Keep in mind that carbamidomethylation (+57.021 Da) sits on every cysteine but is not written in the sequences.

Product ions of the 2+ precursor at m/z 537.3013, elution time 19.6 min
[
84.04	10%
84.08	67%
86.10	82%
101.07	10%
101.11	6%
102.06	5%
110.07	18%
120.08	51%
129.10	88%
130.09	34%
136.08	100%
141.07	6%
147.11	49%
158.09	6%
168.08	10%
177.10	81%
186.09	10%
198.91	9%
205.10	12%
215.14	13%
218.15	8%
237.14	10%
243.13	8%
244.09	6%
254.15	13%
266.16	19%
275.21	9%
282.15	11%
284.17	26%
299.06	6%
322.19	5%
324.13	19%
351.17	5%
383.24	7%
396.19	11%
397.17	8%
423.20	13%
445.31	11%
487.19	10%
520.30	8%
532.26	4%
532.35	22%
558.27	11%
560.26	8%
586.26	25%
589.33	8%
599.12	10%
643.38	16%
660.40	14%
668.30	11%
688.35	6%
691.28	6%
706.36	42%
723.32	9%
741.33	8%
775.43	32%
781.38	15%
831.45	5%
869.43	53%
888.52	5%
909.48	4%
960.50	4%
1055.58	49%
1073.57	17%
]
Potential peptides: {"QGIDQSGLKK": "99%"}
Modified residues: none
Theoretical neutral mass: 1072.5877 Da
Precursor mass error: +0.3 ppm
Bond coverage: 7 of 9
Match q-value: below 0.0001
Matched peaks: 84.04 [Q-17 immonium] | 84.08 [K-17 immonium] | 86.10 [L/I immonium] | 101.07 [a1] | 101.11 [K immonium] | 129.10 [y1-18] | 130.09 [y1-17] | 147.11 [y1] | 158.09 [a2] | 168.08 [b2-18] | 186.09 [b2] | 275.21 [y2] | 282.15 [b3-17] | 322.19 [y6-17^2+] | 396.19 [b4-18] | 397.17 [b4-17] | 445.31 [y4] | 532.35 [y5] | 643.38 [y6-17] | 660.40 [y6] | 668.30 [b7-18] | 775.43 [y7] | 781.38 [b8-18] | 888.52 [y8] | 909.48 [b9-18]
Probable second peptide in the scan: GFYGEHVHK (2+, m/z 537.26): 205.10 [b2] | 284.17 [y2] | 383.24 [y3] | 520.30 [y4] | 691.28 [b6] | 706.36 [y6] | 869.43 [y7]

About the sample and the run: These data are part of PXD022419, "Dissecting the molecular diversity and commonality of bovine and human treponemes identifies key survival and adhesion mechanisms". The sample: organism: Treponema phagedenis; material: cell pellet. Digested with trypsin. The instrument in this experiment was Q Exactive.